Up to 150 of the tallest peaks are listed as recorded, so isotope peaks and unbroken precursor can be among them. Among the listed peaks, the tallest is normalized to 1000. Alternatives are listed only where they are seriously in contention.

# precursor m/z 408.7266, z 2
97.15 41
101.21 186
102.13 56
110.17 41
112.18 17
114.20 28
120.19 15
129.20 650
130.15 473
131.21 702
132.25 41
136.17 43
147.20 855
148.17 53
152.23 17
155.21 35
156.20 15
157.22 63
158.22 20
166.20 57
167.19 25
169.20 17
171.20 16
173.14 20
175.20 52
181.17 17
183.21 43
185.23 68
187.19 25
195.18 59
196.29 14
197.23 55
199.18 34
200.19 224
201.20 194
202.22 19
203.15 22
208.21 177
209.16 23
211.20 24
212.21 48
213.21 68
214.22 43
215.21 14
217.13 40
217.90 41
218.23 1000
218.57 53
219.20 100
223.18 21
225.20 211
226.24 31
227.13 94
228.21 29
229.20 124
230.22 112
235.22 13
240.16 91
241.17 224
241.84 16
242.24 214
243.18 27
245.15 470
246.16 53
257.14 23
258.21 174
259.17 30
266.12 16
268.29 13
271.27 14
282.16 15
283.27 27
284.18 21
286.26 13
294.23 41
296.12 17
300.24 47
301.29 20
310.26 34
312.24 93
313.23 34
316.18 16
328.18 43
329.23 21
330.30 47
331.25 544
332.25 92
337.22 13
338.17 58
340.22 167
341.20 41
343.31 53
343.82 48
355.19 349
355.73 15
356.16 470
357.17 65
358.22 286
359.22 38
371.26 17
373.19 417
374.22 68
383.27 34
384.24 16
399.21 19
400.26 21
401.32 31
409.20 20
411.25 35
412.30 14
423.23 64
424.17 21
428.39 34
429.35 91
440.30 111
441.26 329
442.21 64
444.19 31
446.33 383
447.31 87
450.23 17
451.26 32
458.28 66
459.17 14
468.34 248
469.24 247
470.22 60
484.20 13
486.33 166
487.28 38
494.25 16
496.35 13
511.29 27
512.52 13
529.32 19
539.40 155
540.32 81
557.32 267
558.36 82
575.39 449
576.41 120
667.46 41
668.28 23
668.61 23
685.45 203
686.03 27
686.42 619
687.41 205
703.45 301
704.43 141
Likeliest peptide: IQEDLAK
Est. probability: 99%
Other candidates: none in contention
Mass error: -0.3 ppm
Share of listed intensity explained: 38%
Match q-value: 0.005
Protein match: Apolipophorin-III-like protein (A4, A0A8U1C068)
Residues whose order the peaks leave open: none
Marked peaks:
147.20 y1 +K
218.23 y2 +A
331.25 y3 +L
446.33 y4 +D
575.39 y5 +E
703.45 y6 +Q
242.24 b2 +IQ
486.33 b4 +ED
129.20 y1-H2O
200.19 y2-H2O
429.35 y4-NH3
557.32 y5-H2O
685.45 y6-H2O
225.20 b2-NH3
468.34 b4-H2O
343.31 a3
447.31 y4 iso1
487.28 b4 iso1
576.41 y5 iso1
704.43 y6 iso1

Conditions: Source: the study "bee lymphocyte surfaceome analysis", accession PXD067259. Sample organism: Apis mellifera. The sample: material: hemocytes; extract: cell-surface tryptic shaving peptides. Digestion of the proteins employed trypsin. The instrument was Orbitrap Exploris 240, and the fragmentation method was HCD. MS2 resolution: low (0.5 m/z tolerance).